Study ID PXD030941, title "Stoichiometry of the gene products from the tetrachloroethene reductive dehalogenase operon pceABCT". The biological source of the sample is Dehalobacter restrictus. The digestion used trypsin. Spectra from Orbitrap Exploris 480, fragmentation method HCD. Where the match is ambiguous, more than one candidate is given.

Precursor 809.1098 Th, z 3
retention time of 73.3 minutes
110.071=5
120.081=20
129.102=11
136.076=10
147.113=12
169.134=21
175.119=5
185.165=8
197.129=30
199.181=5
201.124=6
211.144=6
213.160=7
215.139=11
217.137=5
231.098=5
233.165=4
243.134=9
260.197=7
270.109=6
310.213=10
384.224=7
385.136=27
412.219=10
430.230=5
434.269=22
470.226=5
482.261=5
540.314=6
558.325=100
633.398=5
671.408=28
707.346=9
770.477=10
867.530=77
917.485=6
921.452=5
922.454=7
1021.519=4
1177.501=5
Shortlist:
  VAHDNGIPLIIDNTFATPYLLK - about even
Fragment assignments: 120.081 immonium F, 147.113 y(1), 129.102 y(1)-H2O, 136.076 immonium Y, 707.346 b(7), 260.197 y(2), 917.485 b(9), 633.398 y(5), 110.071 immonium H